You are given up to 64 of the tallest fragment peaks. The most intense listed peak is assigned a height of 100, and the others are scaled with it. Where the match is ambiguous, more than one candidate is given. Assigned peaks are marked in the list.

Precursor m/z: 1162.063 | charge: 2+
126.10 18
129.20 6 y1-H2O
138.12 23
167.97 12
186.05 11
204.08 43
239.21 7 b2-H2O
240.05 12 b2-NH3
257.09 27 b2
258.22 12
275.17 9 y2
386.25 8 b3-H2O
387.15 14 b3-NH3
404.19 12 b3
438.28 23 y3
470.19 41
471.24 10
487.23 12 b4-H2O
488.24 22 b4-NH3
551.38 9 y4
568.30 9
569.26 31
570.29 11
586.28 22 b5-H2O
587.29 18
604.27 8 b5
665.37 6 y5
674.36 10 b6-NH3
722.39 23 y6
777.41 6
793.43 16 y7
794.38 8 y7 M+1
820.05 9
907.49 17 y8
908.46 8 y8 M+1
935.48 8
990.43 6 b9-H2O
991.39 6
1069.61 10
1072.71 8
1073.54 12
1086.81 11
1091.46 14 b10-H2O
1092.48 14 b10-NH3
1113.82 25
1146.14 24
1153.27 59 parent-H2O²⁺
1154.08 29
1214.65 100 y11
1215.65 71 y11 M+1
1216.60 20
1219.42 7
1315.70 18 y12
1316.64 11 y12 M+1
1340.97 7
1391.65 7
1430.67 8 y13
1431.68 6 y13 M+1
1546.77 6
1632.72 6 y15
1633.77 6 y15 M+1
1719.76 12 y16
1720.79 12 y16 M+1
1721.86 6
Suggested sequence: QQFTVSSDDTPPLNAGNIYQK
Certainty: high, 99%
Elemental formula: C101H155N27O36
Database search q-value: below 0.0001
Protein match: WD repeat-containing protein 81 (Wdr81, Q5ND34)
Organism: Mus musculus

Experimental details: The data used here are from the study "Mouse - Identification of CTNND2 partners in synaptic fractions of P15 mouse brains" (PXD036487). The sample analysed here came from Mus musculus. Recorded for this sample: strain: Swiss; material: brain synaptic membrane fraction; time: postnatal day 15. Digestion enzyme: trypsin. These are HCD spectra acquired on Orbitrap Fusion. Low-resolution MS/MS; allow 0.5 m/z on fragment masses.